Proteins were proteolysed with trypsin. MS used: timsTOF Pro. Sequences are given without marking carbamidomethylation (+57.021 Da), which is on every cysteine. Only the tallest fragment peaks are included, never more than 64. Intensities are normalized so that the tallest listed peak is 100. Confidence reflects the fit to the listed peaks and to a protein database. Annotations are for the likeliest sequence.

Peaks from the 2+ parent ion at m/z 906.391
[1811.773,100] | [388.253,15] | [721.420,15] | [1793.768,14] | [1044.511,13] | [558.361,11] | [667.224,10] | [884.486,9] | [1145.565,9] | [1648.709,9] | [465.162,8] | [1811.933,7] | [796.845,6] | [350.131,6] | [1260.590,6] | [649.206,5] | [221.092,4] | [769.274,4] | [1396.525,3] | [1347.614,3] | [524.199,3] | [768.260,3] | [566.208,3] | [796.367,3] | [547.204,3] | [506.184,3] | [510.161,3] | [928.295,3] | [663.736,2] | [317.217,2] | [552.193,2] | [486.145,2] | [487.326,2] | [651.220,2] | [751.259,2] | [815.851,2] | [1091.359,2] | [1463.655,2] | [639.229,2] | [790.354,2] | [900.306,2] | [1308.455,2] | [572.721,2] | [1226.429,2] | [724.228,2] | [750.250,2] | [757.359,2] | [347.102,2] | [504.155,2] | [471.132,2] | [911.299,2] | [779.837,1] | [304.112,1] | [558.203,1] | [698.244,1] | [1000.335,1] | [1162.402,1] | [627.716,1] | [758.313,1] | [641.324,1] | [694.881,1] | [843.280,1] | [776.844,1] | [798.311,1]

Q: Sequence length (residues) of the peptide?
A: Residues: 16.

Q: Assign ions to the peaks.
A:
1811.773: parent
388.253: y4
721.420: y7
1044.511: y9
558.361: y6
667.224: b6
884.486: y8
1145.565: y10
1648.709: y15
465.162: b4
350.131: b3
1260.590: y11
649.206: b6-18
221.092: b2
1347.614: y12
524.199: a5
768.260: b7
928.295: b8
317.217: y3
552.193: b5
487.326: y5
815.851: y15-18(2+)
1091.359: b9
900.306: a8
750.250: b7-18
304.112: SDT internal
558.203: CYYA internal

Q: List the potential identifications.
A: YGEDSDTCYYAVAVAK
How sure: firm
Other candidates: none in contention